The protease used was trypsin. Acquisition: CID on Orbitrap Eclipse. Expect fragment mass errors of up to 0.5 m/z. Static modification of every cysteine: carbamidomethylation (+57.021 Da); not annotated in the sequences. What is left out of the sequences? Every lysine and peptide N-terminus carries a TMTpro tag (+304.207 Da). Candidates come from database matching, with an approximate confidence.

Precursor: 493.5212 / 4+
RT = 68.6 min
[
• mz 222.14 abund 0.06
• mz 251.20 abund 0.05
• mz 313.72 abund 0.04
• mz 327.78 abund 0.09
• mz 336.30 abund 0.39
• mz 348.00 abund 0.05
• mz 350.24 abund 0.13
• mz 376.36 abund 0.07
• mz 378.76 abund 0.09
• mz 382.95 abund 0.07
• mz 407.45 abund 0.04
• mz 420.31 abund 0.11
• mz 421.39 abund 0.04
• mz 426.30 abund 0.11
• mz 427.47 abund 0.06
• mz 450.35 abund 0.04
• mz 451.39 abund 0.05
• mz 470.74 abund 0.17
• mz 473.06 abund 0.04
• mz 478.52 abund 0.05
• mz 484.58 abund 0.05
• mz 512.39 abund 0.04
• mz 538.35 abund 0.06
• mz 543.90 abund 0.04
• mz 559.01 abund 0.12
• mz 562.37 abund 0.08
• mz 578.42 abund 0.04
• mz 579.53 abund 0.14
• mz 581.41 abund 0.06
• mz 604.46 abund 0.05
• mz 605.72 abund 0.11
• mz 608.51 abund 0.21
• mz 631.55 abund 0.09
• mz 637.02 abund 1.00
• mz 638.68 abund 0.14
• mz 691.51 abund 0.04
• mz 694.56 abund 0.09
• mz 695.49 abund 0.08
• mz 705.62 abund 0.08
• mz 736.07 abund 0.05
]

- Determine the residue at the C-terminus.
  Arginine, written R.

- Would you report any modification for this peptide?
  No.

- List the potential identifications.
  AWHGGCLALAELGRR, very strong, 99%

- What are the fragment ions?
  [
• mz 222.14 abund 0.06 [none]
• mz 251.20 abund 0.05 [none]
• mz 313.72 abund 0.04 [none]
• mz 327.78 abund 0.09 [none]
• mz 336.30 abund 0.39 [none]
• mz 348.00 abund 0.05 [none]
• mz 350.24 abund 0.13 [b3^2]
• mz 376.36 abund 0.07 [b1]
• mz 378.76 abund 0.09 [b4^2]
• mz 382.95 abund 0.07 [none]
• mz 407.45 abund 0.04 [none]
• mz 420.31 abund 0.11 [none]
• mz 421.39 abund 0.04 [none]
• mz 426.30 abund 0.11 [none]
• mz 427.47 abund 0.06 [none]
• mz 450.35 abund 0.04 [none]
• mz 451.39 abund 0.05 [none]
• mz 470.74 abund 0.17 [y13^3]
• mz 473.06 abund 0.04 [none]
• mz 478.52 abund 0.05 [none]
• mz 484.58 abund 0.05 [none]
• mz 512.39 abund 0.04 [none]
• mz 538.35 abund 0.06 [none]
• mz 543.90 abund 0.04 [b7^2]
• mz 559.01 abund 0.12 [none]
• mz 562.37 abund 0.08 [b2]
• mz 578.42 abund 0.04 [none]
• mz 579.53 abund 0.14 [b8^2]
• mz 581.41 abund 0.06 [none]
• mz 604.46 abund 0.05 [none]
• mz 605.72 abund 0.11 [none]
• mz 608.51 abund 0.21 [y11^2]
• mz 631.55 abund 0.09 [none]
• mz 637.02 abund 1.00 [y12^2]
• mz 638.68 abund 0.14 [none]
• mz 691.51 abund 0.04 [none]
• mz 694.56 abund 0.09 [none]
• mz 695.49 abund 0.08 [none]
• mz 705.62 abund 0.08 [y13^2]
• mz 736.07 abund 0.05 [b11^2]
]

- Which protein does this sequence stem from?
  Tubulin-specific chaperone D (TBCD, Q9BTW9), residues 415 to 429.